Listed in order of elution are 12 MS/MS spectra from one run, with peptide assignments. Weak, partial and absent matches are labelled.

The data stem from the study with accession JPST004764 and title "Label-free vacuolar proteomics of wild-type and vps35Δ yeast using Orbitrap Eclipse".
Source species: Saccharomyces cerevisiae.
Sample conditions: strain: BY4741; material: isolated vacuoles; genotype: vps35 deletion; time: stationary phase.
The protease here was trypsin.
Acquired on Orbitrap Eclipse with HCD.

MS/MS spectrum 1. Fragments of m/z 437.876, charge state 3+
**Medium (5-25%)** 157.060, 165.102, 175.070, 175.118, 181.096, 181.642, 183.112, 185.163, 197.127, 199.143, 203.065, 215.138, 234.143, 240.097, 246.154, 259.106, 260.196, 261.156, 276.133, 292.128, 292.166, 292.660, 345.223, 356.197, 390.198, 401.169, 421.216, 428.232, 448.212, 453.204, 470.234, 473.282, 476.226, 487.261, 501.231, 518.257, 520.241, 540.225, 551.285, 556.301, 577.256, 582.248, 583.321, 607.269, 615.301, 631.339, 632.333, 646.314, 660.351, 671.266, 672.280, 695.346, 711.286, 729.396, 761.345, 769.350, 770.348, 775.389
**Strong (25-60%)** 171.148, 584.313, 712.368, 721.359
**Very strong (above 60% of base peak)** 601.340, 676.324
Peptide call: QVQDEELGHEK
P(correct): 0.90
Mods: none; Elemental formula: C54H86N16O22; Explained intensity: 14%; Cleavages seen: 5 of 10; Observed mass: 1310.606 Da; Residues the ladder does not order: Q1-Q3, G8-K11
Labelled peaks: 292.17 = y5++, 356.20 = b3, 421.22 = y7++, 453.20 = b4-H2O, 470.23 = y4, 582.25 = b5-H2O, 583.32 = y5, 695.35 = y6-NH3, 712.37 = y6

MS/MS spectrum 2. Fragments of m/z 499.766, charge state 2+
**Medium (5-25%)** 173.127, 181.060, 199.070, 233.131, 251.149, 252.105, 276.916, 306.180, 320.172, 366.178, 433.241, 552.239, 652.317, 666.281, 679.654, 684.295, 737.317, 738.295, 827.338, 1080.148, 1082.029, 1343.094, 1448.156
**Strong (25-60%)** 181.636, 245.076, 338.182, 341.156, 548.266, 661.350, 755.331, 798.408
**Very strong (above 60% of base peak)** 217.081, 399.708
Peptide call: SLHLDSQAK
P(correct): 0.99
Mods: none; Elemental formula: C42H71N13O15; Explained intensity: 40%; Cleavages seen: 4 of 8; Observed mass: 997.517 Da; Residues the ladder does not order: S1-L2, S6-K9
Labelled peaks: 173.13 = a2, 320.17 = b3-H2O, 338.18 = b3, 366.18 = internal HLD, 399.71 = y7++, 433.24 = y4, 548.27 = y5, 661.35 = y6, 798.41 = y7

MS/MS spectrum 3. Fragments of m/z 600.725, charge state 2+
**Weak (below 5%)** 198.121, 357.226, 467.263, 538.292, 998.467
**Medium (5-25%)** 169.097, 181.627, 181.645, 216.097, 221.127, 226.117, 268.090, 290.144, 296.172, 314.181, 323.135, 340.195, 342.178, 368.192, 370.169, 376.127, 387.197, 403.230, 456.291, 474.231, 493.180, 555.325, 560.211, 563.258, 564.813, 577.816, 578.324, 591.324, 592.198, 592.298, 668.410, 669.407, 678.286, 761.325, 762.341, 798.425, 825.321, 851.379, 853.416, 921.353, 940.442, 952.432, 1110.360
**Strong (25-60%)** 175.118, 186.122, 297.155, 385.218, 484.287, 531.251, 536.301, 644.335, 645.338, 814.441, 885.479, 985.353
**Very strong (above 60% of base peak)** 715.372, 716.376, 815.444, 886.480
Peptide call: TNC[Carbamidomethyl]M[Oxidation]DC[Carbamidomethyl]LDR
P(correct): 0.99
Mods: carbamidomethylation on C3, oxidation on M4 and carbamidomethylation on C6; Elemental formula: C43H73N15O19S3; Explained intensity: 20%; Cleavages seen: 7 of 8; Observed mass: 1199.435 Da; Residues the ladder does not order: T1-N2
Labelled peaks: 175.12 = y1, 216.10 = b2, 290.14 = y2, 376.13 = b3, 385.22 = y3-H2O, 403.23 = y3, 493.18 = y7++, 563.26 = y4, 678.29 = y5, 761.33 = y6-CH4SO, 825.32 = y6, 921.35 = y7-CH4SO, 985.35 = y7

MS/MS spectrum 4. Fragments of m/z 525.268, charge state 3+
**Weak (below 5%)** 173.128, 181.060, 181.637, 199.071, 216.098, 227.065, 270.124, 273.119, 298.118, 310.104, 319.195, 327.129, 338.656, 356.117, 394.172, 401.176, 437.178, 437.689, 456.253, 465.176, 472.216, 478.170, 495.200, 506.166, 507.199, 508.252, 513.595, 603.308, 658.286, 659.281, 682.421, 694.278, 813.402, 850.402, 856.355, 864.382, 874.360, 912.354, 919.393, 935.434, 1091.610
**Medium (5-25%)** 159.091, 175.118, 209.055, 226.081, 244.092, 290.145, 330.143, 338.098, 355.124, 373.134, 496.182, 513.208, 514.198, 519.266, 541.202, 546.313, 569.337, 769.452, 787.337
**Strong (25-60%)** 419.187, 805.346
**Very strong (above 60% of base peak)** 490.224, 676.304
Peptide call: ESEHPPQSILHTAK
P(correct): 0.90
Mods: none; Elemental formula: C68H108N20O23; Explained intensity: 18%; Cleavages seen: 6 of 13; Observed mass: 1572.782 Da; Residues the ladder does not order: E1-H4, P5-Q7, T12-K14
Labelled peaks: 199.07 = b2-H2O, 319.20 = y3, 330.14 = b6-H2O++, 394.17 = b7-H2O++, 437.69 = b8-H2O++, 456.25 = y4, 519.27 = precursor-H2O+++, 546.31 = y10++, 569.34 = y5, 682.42 = y6, 769.45 = y7, 787.34 = b7-H2O, 805.35 = b7, 874.36 = b8-H2O, 1091.61 = y10
Probably mixed in: ENEWAEDR (2+), giving 175.12 = y1, 244.09 = b2, 290.15 = y2, 373.13 = b3, 419.19 = y3, 490.22 = y4, 676.30 = y5

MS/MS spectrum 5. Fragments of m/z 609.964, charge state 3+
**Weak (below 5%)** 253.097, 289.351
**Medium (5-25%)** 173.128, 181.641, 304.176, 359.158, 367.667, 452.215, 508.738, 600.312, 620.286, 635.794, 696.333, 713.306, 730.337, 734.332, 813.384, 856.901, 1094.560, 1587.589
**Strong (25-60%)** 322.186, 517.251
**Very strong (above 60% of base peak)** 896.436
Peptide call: HRDPNNPDQLTMYVK
P(correct): 0.60
Runners-up: something else [0.40]
Observed mass: 1826.870 Da
Labelled peaks: 359.16 = b6-NH3++, 367.67 = b6++, 620.29 = b5, 635.79 = b11-H2O++, 734.33 = b6, 813.38 = b7-H2O, 1094.56 = y9

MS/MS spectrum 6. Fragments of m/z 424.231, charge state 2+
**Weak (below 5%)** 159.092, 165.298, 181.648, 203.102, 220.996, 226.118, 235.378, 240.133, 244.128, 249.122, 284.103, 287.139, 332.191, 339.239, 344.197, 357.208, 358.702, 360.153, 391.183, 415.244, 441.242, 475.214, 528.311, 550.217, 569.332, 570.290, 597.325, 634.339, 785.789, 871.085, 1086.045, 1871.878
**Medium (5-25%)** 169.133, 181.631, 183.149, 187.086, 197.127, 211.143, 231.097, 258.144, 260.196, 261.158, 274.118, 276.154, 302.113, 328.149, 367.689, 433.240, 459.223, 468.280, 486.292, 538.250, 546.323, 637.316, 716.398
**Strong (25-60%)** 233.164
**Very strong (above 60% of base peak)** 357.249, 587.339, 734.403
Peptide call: LPVFDEK
P(correct): 0.90
Mods: none; Elemental formula: C40H62N8O12; Explained intensity: 14%; Cleavages seen: 5 of 6; Observed mass: 846.447 Da; Residues the ladder does not order: E6-K7
Labelled peaks: 183.15 = a2, 211.14 = b2, 258.14 = y2-H2O, 276.15 = y2, 367.69 = y6++, 391.18 = y3, 538.25 = y4, 637.32 = y5

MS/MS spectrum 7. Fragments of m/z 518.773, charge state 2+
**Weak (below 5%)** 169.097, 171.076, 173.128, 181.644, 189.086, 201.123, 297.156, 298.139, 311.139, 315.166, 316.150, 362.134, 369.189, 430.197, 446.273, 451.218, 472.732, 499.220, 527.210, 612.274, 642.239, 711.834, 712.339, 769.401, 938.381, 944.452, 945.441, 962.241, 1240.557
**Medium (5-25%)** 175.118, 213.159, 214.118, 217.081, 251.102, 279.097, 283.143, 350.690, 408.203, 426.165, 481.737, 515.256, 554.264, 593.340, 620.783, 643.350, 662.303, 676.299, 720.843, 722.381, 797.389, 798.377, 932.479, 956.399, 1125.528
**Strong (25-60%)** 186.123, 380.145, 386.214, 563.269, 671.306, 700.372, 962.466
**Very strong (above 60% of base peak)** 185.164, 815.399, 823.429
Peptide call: NVTEFSIAR
P(correct): 0.99
Mods: none; Elemental formula: C45H73N13O15; Explained intensity: 18%; Cleavages seen: 5 of 8; Observed mass: 1035.531 Da; Residues the ladder does not order: N1-V2, S6-A8
Labelled peaks: 175.12 = y1, 186.12 = a2, 214.12 = b2, 297.16 = b3-H2O, 298.14 = b3-NH3, 315.17 = b3, 446.27 = y4, 593.34 = y5, 722.38 = y6, 823.43 = y7

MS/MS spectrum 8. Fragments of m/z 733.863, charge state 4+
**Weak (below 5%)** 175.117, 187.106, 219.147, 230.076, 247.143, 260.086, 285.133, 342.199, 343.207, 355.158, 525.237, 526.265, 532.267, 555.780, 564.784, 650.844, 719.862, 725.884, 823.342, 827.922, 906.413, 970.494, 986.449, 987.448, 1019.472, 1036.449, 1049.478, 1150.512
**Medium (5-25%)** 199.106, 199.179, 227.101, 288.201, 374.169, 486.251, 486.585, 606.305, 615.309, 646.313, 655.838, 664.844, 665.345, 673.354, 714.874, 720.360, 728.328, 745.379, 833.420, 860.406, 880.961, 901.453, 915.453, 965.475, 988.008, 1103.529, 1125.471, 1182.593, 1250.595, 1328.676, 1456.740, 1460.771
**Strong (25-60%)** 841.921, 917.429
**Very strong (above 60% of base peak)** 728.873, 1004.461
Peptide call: IFHQHGIHSATVQPEFVSGDVNEDIR
P(correct): 0.99
Mods: none; Elemental formula: C129H194N38O41; Explained intensity: 80%; Cleavages seen: 16 of 25; Observed mass: 2931.423 Da; Residues the ladder does not order: I1-G6, I7-H8, S9-A10, P14-E15, E23-D24
Labelled peaks: 175.12 = y1, 187.11 = internal VS, 199.11 = internal PE-CO, 219.15 = internal FV-CO, 227.10 = internal PE, 247.14 = internal FV, 260.09 = internal SGD, 285.13 = internal FH, 288.20 = y2, 355.16 = internal QPE, 374.17 = internal PEF, 486.25 = b13+++, 486.59 = b13+++ isotope, 532.27 = y4, 555.78 = b10-H2O++, 564.78 = b10++, 606.31 = b11-H2O++, 615.31 = b11++, 646.31 = y5, 655.84 = b12-H2O++, 664.84 = b12++, 665.35 = b12++ isotope, 719.86 = b13-H2O++, 720.36 = b6, 728.87 = b13++, 745.38 = y6, 841.92 = b15++, 860.41 = y7, 915.45 = b16++, 917.43 = y8, 970.49 = b8, 986.45 = y9-H2O, 987.45 = y9-H2O isotope, 1004.46 = y9, 1103.53 = y10, 1250.60 = y11, 1328.68 = b12, 1456.74 = b13

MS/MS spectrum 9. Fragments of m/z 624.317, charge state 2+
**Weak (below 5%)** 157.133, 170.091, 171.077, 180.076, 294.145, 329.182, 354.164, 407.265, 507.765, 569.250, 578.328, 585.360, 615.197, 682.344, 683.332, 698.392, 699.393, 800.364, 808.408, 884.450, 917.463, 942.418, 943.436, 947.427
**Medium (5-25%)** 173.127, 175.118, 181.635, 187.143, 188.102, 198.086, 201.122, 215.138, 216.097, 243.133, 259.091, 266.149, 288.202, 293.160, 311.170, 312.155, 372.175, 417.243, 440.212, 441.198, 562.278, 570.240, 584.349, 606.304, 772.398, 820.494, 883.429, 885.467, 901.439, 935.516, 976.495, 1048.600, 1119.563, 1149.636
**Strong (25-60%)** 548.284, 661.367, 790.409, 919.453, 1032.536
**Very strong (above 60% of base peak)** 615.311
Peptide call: QSLEELMELR
P(correct): 0.99
Mods: none; Elemental formula: C52H90N14O19S; Explained intensity: 75%; Cleavages seen: 9 of 9; Observed mass: 1246.619 Da; Residues the ladder does not order: none
Labelled peaks: 173.13 = internal SL-CO, 175.12 = y1, 188.10 = a2, 198.09 = b2-H2O, 201.12 = internal SL, 215.14 = internal LE-CO, 216.10 = b2, 243.13 = internal LE, 259.09 = internal EE, 288.20 = y2, 311.17 = b3-H2O, 312.16 = b3-NH3, 329.18 = b3, 354.16 = internal LEE-H2O, 372.18 = internal LEE, 417.24 = y3, 440.21 = b4-H2O, 441.20 = b4-NH3, 507.77 = y8-H2O++, 548.28 = y4, 569.25 = b5-H2O, 570.24 = b5-NH3, 615.31 = precursor-H2O++, 661.37 = y5, 682.34 = b6-H2O, 772.40 = y6-H2O, 790.41 = y6, 901.44 = y7-H2O, 919.45 = y7, 942.42 = b8-H2O, 1032.54 = y8, 1119.56 = y9

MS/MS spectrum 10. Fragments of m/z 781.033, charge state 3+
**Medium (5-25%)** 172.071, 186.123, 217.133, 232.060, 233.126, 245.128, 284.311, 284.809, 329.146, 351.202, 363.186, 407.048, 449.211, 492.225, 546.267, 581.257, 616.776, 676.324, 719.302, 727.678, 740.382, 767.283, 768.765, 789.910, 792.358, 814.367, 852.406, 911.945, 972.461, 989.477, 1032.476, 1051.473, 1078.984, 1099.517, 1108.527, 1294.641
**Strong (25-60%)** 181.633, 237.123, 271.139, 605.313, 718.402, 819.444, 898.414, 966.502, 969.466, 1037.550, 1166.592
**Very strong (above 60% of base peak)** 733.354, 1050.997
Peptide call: NGVQFPAFTFENHAETEAFGK
P(correct): 0.90
Mods: none; Elemental formula: C107H149N27O33; Explained intensity: 18%; Cleavages seen: 8 of 20; Observed mass: 2340.077 Da; Residues the ladder does not order: N1-G2, Q4-F5, P6-A7, F8-F10, E11-N12, A14-A18, F19-K21
Labelled peaks: 172.07 = b2, 186.12 = y2-H2O, 271.14 = b3, 351.20 = y3, 546.27 = b5, 616.78 = y11++, 814.37 = y14++, 852.41 = y8, 898.41 = y16++, 989.48 = y9

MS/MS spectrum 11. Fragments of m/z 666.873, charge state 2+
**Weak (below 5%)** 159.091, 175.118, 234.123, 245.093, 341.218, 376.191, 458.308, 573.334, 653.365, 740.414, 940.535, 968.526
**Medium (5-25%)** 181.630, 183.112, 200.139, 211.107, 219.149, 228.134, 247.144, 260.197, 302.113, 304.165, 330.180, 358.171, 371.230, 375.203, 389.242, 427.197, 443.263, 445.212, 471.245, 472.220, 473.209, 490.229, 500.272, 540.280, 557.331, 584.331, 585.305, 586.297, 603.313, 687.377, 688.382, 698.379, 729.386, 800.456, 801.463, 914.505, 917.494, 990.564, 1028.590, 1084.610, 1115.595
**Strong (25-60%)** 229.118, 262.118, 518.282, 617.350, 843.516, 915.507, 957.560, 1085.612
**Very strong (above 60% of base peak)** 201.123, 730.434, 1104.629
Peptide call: EVFNILVEELK
P(correct): 0.99
Mods: none; Elemental formula: C62H101N13O19; Explained intensity: 64%; Cleavages seen: 8 of 10; Observed mass: 1331.731 Da; Residues the ladder does not order: E1-V2, L10-K11
Labelled peaks: 200.14 = internal NI-CO, 201.12 = a2, 211.11 = b2-H2O, 219.15 = internal VF-CO, 228.13 = internal NI, 229.12 = b2, 234.12 = internal FN-CO, 247.14 = internal VF, 260.20 = y2, 262.12 = internal FN, 341.22 = internal NIL, 371.23 = y3-H2O, 375.20 = internal FNI, 376.19 = b3, 389.24 = y3, 471.25 = internal LVEE, 472.22 = b4-H2O, 490.23 = b4, 500.27 = y4-H2O, 518.28 = y4, 585.31 = b5-H2O, 603.31 = b5, 617.35 = y5, 730.43 = y6, 843.52 = y7, 940.54 = y8-NH3, 957.56 = y8, 1104.63 = y9

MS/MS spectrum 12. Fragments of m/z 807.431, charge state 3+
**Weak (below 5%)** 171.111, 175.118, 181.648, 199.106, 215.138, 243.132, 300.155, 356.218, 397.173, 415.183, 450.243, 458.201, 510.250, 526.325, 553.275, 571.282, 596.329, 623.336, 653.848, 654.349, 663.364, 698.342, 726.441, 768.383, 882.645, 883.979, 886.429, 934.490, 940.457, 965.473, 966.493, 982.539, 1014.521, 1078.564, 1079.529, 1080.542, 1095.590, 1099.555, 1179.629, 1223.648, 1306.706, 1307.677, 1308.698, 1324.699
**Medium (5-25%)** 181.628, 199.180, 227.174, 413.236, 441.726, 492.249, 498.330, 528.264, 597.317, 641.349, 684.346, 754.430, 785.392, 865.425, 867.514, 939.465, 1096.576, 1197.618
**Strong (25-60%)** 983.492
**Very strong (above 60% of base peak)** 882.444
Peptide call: ILEGLDILNNQTLTPTSFFQR
P(correct): 0.99
Mods: none; Elemental formula: C109H174N28O34; Explained intensity: 81%; Cleavages seen: 17 of 20; Observed mass: 2419.271 Da; Residues the ladder does not order: F19-Q20
Labelled peaks: 171.11 = internal GL, 175.12 = y1, 199.11 = internal TP, 199.18 = a2, 215.14 = internal TL, 227.17 = b2, 243.13 = internal LE, 300.16 = internal LEG, 356.22 = b3, 413.24 = b4, 415.18 = internal EGLD, 441.73 = y7++, 450.24 = y3, 492.25 = y8++, 498.33 = a5, 526.33 = b5, 597.32 = y4, 623.34 = b6-H2O, 641.35 = b6, 684.35 = y5, 726.44 = a7, 754.43 = b7, 768.38 = y13-H2O++, 785.39 = y6, 865.43 = y7-NH3, 867.51 = b8, 882.44 = y7, 939.47 = y16-NH3++, 965.47 = y8-H2O, 983.49 = y8, 1078.56 = b10-NH3, 1095.59 = b10, 1096.58 = y9, 1197.62 = y10, 1223.65 = b11, 1306.71 = b12-H2O, 1307.68 = b12-NH3, 1324.70 = b12